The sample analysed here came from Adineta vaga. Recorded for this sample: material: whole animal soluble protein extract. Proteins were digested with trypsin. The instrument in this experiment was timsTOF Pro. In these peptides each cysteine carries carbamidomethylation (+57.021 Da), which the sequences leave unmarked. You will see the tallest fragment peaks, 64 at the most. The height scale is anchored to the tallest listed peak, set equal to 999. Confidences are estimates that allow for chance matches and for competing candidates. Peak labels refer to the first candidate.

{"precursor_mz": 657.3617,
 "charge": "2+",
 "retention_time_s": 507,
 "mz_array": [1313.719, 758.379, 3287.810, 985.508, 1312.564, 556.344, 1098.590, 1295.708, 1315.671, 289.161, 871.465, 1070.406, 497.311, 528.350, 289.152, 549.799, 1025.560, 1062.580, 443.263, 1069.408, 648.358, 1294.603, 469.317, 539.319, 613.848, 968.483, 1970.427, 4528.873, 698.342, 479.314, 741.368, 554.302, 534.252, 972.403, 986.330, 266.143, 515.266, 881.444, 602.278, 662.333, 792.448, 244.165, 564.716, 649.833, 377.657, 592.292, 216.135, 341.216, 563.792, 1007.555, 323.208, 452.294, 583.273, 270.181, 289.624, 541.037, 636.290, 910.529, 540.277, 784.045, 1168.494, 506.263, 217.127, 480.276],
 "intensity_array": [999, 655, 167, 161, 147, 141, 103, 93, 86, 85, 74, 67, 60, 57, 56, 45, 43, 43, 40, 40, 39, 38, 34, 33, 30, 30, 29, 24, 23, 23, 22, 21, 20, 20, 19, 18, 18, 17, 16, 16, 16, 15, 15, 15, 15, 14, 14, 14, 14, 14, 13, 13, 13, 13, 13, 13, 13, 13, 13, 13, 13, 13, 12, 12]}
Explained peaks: 289.161 (y2); 758.379 (y6); 871.465 (y7); 985.508 (y8); 1098.590 (y9); 549.799 (y9^2); 613.848 (y10^2); 216.135 (b2); 443.263 (b4); 556.344 (b5); 910.529 (b8); 1025.560 (b9); 968.483 (y8-17); 539.319 (b5-17); 1007.555 (b9-18); 528.350 (a5); 648.358 (p-18^2); 1313.719 (p); 341.216 (int(LNI)); 469.317 (int(KLNI))
Matches:
1) SKLNIPEKDNR	confident
Molecular formula: C55H96N18O19
Monoisotopic mass: 1312.7099 Da
Error: -0.8 ppm
Share of listed intensity explained: 66%
Backbone bonds with an ion: 7 of 10
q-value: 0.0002
Stretches of unproven order: P6-K8, N10-R11